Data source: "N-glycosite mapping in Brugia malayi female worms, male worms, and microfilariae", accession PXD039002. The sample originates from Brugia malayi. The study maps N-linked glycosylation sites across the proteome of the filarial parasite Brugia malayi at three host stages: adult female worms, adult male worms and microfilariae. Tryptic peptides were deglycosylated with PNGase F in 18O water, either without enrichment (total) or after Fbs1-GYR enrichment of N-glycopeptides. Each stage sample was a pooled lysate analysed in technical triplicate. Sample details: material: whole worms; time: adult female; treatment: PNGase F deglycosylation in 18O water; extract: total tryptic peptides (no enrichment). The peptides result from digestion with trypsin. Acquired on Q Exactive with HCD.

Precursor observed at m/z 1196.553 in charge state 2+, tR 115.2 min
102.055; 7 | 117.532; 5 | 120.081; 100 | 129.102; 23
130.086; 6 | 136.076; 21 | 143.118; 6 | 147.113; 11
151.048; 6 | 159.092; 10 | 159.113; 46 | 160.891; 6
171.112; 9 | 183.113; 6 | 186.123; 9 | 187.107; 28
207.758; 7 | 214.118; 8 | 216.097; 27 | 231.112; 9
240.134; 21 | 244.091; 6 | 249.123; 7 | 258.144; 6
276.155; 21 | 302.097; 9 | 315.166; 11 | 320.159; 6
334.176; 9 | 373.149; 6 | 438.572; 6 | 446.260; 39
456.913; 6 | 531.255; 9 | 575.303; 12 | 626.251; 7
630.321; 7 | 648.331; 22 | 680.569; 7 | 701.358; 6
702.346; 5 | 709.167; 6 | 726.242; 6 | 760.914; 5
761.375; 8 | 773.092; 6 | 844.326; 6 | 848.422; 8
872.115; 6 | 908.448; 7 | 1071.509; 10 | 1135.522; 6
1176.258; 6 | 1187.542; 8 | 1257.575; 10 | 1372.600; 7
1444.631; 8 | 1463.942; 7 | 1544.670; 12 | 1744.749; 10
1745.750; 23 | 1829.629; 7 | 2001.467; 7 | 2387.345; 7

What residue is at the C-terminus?
That is lysine (K).

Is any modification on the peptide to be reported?
Nope.

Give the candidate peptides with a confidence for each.
SVFTNVAETADGEYFWEGLEK
P(correct): 99%
Not ruled out: none found

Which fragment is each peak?
102.06: imm. E | 120.08: imm. F | 129.10: y(1)-H2O | 130.09: y(1)-NH3 | 136.08: imm. Y | 143.12: internal VA-CO | 147.11: y(1) | 159.09: imm. W | 159.11: a(2) | 171.11: internal VA | 186.12: internal NV-CO | 187.11: b(2) | 214.12: internal NV | 216.10: internal TN | 231.11: internal FT-H2O | 244.09: internal ADG | 249.12: internal FT | 258.14: y(2)-H2O | 276.16: y(2) | 302.10: internal DGE | 315.17: internal TNV | 334.18: b(3) | 373.15: internal WEG | 446.26: y(4) | 531.26: b(5)-H2O | 575.30: y(5) | 630.32: b(6)-H2O | 648.33: b(6) | 701.36: b(7)-H2O | 702.35: b(7)-NH3 | 761.38: y(6) | 848.42: b(8) | 908.45: y(7) | 1071.51: y(8) | 1135.52: b(11) | 1187.54: precursor-H2O 2+ | 1257.58: y(10) | 1372.60: y(11) | 1544.67: y(13) | 1744.75: y(15)